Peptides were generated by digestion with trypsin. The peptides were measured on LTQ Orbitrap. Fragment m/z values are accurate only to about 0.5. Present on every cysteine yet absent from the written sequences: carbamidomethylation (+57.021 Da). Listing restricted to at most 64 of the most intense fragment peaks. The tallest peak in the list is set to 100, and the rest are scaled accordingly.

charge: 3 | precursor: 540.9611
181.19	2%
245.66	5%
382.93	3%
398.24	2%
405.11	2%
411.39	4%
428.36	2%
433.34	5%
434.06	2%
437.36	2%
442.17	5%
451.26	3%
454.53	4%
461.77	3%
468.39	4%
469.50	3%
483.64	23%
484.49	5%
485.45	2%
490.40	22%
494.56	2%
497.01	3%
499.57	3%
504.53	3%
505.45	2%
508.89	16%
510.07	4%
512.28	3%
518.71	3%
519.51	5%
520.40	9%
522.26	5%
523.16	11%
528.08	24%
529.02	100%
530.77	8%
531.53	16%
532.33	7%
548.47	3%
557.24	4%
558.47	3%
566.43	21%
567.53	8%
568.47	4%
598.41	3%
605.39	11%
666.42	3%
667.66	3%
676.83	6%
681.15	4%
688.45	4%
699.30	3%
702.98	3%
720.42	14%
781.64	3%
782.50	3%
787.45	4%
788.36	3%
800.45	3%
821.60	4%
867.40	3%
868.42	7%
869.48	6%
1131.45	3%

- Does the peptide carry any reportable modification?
  Yes, it is modified: a heavy SILAC label on R14.

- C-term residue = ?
  Arginine [R].

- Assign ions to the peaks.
  y1 +R[Label:13C(6)] = 181.19, y4 +PVI = 490.40, y5 +D = 605.39, y6 +D = 720.42, y7 +T = 821.60, y7 2+ = 411.39, y8 2+ +T = 461.77, y9 2+ +T = 512.28, b3 +IFH = 398.24, b5 +TV = 598.41, b6 +T = 699.30, b7 +T = 800.45, b8 2+ +T = 451.26, b9 2+ +D = 508.89, b10 +D = 1131.45, b10 2+ = 566.43

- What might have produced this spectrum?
  IFHTVTTTDDPVIR[Label:13C(6)]
Confidence in the match: 99%